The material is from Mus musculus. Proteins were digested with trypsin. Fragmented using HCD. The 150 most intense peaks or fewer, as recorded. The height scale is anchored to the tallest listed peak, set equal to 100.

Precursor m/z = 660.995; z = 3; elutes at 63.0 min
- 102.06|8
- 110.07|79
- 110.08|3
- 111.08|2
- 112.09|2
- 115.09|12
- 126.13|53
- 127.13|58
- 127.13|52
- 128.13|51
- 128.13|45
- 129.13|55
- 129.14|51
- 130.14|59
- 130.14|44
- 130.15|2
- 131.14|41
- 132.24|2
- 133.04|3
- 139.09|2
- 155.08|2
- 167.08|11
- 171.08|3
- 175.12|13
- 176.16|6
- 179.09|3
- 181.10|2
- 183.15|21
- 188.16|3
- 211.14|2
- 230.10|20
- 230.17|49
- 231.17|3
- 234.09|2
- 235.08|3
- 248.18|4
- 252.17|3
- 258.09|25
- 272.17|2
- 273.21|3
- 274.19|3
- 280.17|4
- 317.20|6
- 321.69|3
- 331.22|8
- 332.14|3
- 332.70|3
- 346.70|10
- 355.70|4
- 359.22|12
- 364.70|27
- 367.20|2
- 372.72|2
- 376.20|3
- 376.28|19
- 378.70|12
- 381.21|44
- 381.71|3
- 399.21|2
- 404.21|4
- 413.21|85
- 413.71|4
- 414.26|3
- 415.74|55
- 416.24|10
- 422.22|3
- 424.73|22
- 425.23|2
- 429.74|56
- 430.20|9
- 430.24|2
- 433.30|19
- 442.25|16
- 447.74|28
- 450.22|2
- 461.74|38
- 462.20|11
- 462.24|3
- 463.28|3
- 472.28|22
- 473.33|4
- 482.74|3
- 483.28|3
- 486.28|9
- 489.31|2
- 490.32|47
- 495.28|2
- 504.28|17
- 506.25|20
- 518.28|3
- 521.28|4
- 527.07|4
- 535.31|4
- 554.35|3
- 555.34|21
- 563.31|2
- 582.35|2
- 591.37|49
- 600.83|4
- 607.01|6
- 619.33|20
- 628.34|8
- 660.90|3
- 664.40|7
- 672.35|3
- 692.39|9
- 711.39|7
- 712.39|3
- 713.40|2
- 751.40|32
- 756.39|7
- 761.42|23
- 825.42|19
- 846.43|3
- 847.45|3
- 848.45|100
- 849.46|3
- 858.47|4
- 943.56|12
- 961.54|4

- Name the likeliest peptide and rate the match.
  (+229.16)-EM(+15.99)LHS(+79.97)PLPC(+57.02)TGGK(+229.16)
Estimated confidence: near certain, 99%

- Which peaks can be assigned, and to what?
    376.28 y1
  433.30 y2
  490.32 y3
  591.37 y4
  751.40 y5
  376.20 y5^2+
  848.45 y6
  424.73 y6^2+
  961.54 y7
  359.22 b1
  506.25 b2
  619.33 b3
  756.39 b4
  378.70 b4^2+
  462.20 b5^2+
  367.20 y5-18^2+
  442.25 b2-64
  555.34 b3-64
  692.39 b4-64
  825.42 b5-98
  413.21 b5-98^2+
  461.74 b6-98^2+
  518.28 b7-98^2+
  331.22 a1
  628.34 prec-98^3+
  183.15 internal PL-28
  211.14 internal PL
  230.10 internal PC(+57.02)-28
  258.09 internal PC(+57.02)
  102.06 imm. E
  110.07 imm. H
  133.04 imm. C(cam)
  230.17 tag ion
  126.13 reporter ion
  127.13 reporter ion
  127.13 reporter ion
  128.13 reporter ion
  128.13 reporter ion
  129.13 reporter ion
  129.14 reporter ion
  130.14 reporter ion
  130.14 reporter ion
  130.15 reporter ion
  131.14 reporter ion
  111.08 imm. H 13C
  231.17 tag ion 13C
  413.71 b5-98^2+ 13C
  425.23 y6^2+ 13C
  462.24 b6-98^2+ 13C
  849.46 y6 13C